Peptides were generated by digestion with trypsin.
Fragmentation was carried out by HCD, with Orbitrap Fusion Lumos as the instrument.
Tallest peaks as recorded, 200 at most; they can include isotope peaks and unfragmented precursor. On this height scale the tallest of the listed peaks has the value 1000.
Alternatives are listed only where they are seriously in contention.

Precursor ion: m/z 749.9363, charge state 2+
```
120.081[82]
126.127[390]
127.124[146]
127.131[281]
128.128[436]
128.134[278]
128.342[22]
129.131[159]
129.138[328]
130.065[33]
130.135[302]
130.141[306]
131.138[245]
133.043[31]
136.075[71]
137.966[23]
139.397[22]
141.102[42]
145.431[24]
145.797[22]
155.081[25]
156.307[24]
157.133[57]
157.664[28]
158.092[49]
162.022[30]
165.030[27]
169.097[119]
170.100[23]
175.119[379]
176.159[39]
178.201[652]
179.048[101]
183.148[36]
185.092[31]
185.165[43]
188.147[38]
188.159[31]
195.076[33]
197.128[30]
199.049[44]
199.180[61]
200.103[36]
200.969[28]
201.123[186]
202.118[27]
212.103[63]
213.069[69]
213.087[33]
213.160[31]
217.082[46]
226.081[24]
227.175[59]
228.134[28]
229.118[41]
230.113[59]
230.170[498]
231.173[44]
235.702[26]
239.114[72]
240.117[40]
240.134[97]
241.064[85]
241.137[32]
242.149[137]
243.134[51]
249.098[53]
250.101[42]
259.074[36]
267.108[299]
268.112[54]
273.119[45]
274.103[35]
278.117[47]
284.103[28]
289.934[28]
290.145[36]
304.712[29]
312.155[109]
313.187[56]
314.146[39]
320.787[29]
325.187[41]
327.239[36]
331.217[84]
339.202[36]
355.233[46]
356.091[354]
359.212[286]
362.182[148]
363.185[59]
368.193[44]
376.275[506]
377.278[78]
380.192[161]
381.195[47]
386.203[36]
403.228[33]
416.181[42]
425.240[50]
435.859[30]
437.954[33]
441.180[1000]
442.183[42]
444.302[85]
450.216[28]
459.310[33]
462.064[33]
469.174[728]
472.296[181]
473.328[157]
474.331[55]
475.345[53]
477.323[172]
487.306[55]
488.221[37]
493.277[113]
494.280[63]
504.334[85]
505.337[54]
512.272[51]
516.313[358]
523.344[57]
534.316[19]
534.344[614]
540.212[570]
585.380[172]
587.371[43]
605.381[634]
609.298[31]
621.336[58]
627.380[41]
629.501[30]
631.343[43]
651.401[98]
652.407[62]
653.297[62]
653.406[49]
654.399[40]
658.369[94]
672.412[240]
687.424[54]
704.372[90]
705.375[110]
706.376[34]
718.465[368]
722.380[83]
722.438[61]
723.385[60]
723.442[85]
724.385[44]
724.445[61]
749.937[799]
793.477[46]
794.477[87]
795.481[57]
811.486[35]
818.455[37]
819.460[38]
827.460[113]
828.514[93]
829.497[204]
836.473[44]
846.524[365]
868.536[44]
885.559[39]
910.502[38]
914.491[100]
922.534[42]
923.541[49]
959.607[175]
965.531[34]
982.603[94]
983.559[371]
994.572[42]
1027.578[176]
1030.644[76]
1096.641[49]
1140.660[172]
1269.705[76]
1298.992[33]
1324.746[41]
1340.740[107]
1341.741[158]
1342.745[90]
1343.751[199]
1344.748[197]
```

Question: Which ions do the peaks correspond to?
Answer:
reporter: 126.127
reporter: 127.124
reporter: 127.131
reporter: 128.128
reporter: 128.134
reporter: 129.131
reporter: 129.138
reporter: 130.135
reporter: 130.141
reporter: 131.138
y1-NH3: 158.092
y1: 175.119
intact tag: 230.170
intact tag M+1: 231.173
y2-NH3: 273.119
y2: 290.145
a1: 331.217
b1: 359.212
y3-NH3: 386.203
y3: 403.228
a2: 444.302
b2: 472.296
y4: 516.313
b3: 585.380
y5: 631.343
b4-H2O: 654.399
b4: 672.412
prec++: 749.937
y7: 827.460
b6: 868.536
y8: 914.491
b7: 983.559
y9: 1027.578
b8: 1096.641
y10: 1140.660
b10: 1324.746

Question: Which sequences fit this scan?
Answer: [TMT6plex]-EILSPVDIIDR
Posterior probability: 0.99
Close rivals: n/a

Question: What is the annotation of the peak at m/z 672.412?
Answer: m/z 672.412 corresponds to b4, i.e. the first 4 residues (EILS), charge 1+.

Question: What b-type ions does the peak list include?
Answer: b1, b2, b3, b4, b6, b7, b8 and b10.

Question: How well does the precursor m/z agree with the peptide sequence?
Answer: Calculation gives m/z 749.9376, hence an error of -1.7 ppm.

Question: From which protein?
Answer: Phospholipid phosphatase 3 (Plpp3, Q99JY8), residues 295 to 305.